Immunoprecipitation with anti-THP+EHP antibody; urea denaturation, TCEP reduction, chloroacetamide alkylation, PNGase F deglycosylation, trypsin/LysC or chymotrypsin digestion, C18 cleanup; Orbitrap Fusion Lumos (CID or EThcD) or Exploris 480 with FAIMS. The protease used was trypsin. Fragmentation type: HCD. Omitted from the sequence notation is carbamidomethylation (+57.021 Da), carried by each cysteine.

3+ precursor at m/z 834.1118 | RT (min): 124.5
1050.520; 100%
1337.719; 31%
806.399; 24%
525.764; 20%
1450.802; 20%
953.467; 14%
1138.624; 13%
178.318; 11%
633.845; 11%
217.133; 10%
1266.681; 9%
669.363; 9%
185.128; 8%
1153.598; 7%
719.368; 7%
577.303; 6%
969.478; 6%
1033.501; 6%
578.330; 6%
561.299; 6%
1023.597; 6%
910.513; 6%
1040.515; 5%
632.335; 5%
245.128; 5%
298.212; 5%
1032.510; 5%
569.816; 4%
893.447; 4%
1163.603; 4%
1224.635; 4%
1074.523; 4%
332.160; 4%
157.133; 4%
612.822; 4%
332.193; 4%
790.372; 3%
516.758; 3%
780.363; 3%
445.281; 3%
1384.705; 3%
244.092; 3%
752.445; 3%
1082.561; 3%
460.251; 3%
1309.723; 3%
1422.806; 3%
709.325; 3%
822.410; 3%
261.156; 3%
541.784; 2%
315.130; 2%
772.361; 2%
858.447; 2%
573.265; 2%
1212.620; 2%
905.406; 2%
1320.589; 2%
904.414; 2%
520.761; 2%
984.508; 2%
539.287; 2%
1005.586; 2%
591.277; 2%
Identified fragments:
261.156,y2 +NK
332.193,y3 +A
460.251,y4 +Q
561.299,y5 +T
632.335,y6 +A
719.368,y7 +S
806.399,y8 +S
953.467,y9 +F
1050.520,y10 +P
525.764,y10++
1163.603,y11 +L
185.128,b2 +LA
298.212,b3 +I
445.281,b4 +F
752.445,b7 +IGH
910.513,b9 +GT
1023.597,b10 +L
1138.624,b11 +D
569.816,b11++
1266.681,b12 +Q
633.845,b12++
1337.719,b13 +A
669.363,b13++
1450.802,b14 +L
1032.510,y10-H2O
1033.501,y10-NH3
516.758,y10-H2O++
1005.586,b10-H2O
157.133,a2
1309.723,a13
1422.806,a14
217.133,internal PF-CO
244.092,internal DQ
245.128,internal PF
315.130,internal DQA
332.160,internal PFS
591.277,internal PFSSAT
Likeliest peptide: LAIFIGHGTLDQALPFSSATQANK
Conf.: 0.99
Alternatives: none
Mods: none | Molecular formula: C113H178N30O34 | Theoretical neutral mass: 2499.3122 Da | Precursor mass error: +0.6 ppm | Backbone bonds with an ion: 18 of 23 | Observed mass: 2499.314 Da | Stretches of unproven order: L1-A2, I5-H7, G8-T9, N23-K24